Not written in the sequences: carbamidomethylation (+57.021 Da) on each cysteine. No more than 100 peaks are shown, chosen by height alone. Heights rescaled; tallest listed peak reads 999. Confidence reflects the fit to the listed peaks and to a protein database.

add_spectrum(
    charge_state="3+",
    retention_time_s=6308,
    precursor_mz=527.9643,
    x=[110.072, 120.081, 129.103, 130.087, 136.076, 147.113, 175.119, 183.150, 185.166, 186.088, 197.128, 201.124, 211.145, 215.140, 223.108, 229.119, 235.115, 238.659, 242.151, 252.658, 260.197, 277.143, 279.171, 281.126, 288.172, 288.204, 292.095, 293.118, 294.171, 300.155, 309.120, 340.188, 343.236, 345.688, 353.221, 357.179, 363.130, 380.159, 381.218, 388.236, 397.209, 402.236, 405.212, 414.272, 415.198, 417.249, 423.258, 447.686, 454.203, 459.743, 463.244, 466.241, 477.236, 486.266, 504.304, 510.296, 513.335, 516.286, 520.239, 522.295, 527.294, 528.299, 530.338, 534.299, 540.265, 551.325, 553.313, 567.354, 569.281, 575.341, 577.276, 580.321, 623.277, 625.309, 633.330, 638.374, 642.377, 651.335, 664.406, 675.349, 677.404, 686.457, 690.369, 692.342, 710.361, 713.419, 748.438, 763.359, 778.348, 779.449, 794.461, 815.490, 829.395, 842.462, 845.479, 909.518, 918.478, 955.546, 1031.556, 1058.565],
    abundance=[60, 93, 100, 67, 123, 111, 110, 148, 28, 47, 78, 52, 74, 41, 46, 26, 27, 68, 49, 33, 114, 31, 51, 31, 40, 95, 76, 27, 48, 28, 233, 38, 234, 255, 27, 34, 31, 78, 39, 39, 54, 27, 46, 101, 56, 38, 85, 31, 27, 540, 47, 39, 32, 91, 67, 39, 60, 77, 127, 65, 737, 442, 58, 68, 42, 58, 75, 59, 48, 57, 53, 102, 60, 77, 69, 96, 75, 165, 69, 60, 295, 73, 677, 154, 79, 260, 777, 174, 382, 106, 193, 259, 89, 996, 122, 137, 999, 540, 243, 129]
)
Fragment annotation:
918.478 b8
690.369 b6
459.743 b8++
345.688 b6++
1031.556 b9
520.239 DIQY internal
136.076 imm Y
260.197 y2
147.113 y1
580.321 b10++
129.103 y1-H2O
423.258 y3
516.286 b9++
664.406 y5
534.299 y4-NH3
504.304 b4
130.087 y1-NH3
522.295 precursor-NH3+++
110.072 imm H
551.325 y4
575.341 b5
397.209 PIAD internal
279.171 b5-H2O++
294.171 b2
405.212 IQY internal
288.172 b5++
381.218 y6-H2O++
510.296 PIADL internal
357.179 DIQ internal
252.658 b4++
277.143 b2-NH3
300.155 IAD internal
402.236 b7++
Hits:
- HRPIADLDIQYLK 0.99
Modified residues: none
Calculated monoisotopic mass: 1580.8675 Da
Mass error: +2.3 ppm
Matched intensity: 33%
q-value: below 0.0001
Protein match: Putative transmembrane protein (BN1205_058770, V5B149)
Location: 399-411
Species: Toxoplasma gondii
Measured neutral mass: 1580.871 Da
Order not fixed by the main ion series: H1-R2, P3-I4

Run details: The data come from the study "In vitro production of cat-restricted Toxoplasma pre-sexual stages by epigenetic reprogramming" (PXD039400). Species listed for the study: Homo sapiens and Toxoplasma gondii RH. The sample: strain: RH AP2XII-1 mAID / AP2XI-2 mAID; material: infected human foreskin fibroblast cells; genotype: AP2XII-1 and AP2XI-2 conditional double knockdown (auxin-inducible degron); treatment: indole-3-acetic acid (AP2 depletion); time: 48 h; medium: DMEM with 10% fetal bovine serum. Protein cleavage by trypsin. Acquired on Q Exactive HF.